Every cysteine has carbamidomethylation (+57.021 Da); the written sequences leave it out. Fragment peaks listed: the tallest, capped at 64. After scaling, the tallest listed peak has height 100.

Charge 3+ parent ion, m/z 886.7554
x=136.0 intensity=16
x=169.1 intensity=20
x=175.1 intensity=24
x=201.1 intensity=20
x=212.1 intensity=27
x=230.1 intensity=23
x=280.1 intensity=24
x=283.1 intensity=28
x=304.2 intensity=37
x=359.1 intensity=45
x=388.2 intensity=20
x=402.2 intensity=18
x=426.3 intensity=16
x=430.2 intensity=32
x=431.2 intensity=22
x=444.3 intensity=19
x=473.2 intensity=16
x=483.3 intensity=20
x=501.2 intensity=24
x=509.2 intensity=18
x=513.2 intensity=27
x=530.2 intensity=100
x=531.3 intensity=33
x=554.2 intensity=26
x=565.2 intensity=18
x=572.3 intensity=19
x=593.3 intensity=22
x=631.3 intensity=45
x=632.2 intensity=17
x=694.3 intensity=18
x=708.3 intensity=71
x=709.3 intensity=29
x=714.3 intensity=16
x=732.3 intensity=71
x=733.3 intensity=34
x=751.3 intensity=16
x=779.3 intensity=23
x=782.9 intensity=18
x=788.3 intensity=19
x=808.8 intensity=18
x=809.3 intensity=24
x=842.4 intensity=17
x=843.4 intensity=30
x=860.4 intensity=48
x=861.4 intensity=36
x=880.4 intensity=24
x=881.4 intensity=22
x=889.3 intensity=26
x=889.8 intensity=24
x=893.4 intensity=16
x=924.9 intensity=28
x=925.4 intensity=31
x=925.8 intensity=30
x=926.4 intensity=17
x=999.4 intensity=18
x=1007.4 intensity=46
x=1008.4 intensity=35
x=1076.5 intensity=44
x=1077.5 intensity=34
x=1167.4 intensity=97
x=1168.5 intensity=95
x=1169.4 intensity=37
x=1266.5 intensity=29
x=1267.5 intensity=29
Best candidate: ATQSLAPNFAYDLVCFQTTPEER
Probability correct: 0.99
Mods: only the fixed ones | Theoretical neutral mass: 2657.2432 Da | Intensity explained: 45% | Backbone bonds with an ion: 12 of 22 | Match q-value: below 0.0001 | From protein: AMP-dependent synthetase and ligase (Tery_2109, Q113H9) | Precursor neutral mass: 2657.244 Da
Fragment assignments: 175.1 y1 +R | 304.2 y2 +E | 530.2 y4 +PE | 631.3 y5 +T | 732.3 y6 +T | 860.4 y7 +Q | 1007.4 y8 +F | 1167.4 y9 +C | 1266.5 y10 +V | 388.2 b4 | 501.2 b5 +L | 572.3 b6 +A | 513.2 y4-17 | 714.3 y6-18 | 842.4 y7-18 | 283.1 b3-18 | 483.3 b5-18 | 554.2 b6-18 | 473.2 a5 | 136.0 immonium Y | 531.3 y4 M+1 | 632.2 y5 M+1 | 733.3 y6 M+1 | 1008.4 y8 M+1 | 1267.5 y10 M+1

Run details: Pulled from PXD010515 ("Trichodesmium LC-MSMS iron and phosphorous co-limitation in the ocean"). Sample source (organism): Trichodesmium erythraeum IMS101. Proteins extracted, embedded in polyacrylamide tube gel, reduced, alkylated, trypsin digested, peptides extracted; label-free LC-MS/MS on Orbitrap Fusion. Experimental condition: strain: IMS101. The digest was prepared with trypsin. The data come from Orbitrap Fusion. Fragment m/z values are accurate only to about 0.5.